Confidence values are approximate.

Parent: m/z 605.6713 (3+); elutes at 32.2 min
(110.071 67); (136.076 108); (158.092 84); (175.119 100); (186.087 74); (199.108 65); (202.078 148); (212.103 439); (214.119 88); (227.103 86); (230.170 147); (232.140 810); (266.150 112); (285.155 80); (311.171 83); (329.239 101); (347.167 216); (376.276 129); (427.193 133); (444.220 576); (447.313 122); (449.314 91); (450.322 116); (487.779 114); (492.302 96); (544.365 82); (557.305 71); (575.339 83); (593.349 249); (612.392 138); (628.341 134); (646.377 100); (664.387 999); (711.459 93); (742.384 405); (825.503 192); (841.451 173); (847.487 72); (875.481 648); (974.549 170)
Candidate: (tmt)-VYTAPNVVNAIPN(deam)GR (confidence 99%)
Modifications: a TMT 6/10/11-plex tag on the N-terminus and deamidation on N13
Molecular formula: C78[13C]4H132N21[15N]O24
Precursor mass error: +1.7 ppm
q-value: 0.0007
Observed mass: 1813.992 Da
Annotated peaks:
(110.071 67) "none"; (136.076 108) "immonium Y"; (158.092 84) "y1-NH3"; (175.119 100) "y1"; (186.087 74) "internal-NA"; (199.108 65) "none"; (202.078 148) "none"; (212.103 439) "internal-PN"; (214.119 88) "internal-NV"; (227.103 86) "none"; (230.170 147) "cleaved tag"; (232.140 810) "y2"; (266.150 112) "none"; (285.155 80) "internal-VNA"; (311.171 83) "internal-PNV"; (329.239 101) "b1"; (347.167 216) "y3"; (376.276 129) "none"; (427.193 133) "y4-NH3"; (444.220 576) "y4"; (447.313 122) "none"; (449.314 91) "none"; (450.322 116) "none"; (487.779 114) "none"; (492.302 96) "b2"; (544.365 82) "none"; (557.305 71) "y5"; (575.339 83) "b3-H2O"; (593.349 249) "b3"; (612.392 138) "none"; (628.341 134) "y6"; (646.377 100) "b4-H2O"; (664.387 999) "b4"; (711.459 93) "none"; (742.384 405) "y7"; (825.503 192) "none"; (841.451 173) "y8"; (847.487 72) "a6"; (875.481 648) "b6"; (974.549 170) "b7"

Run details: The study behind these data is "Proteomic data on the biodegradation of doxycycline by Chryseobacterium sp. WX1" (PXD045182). The sample analysed here came from Chryseobacterium sp. P567. Recorded for this sample: strain: WX1; material: cells; time: 24 h; medium: doxycycline degradation medium. Digested with trypsin. Instrument used: Orbitrap Exploris 480. Fragmentation used: HCD.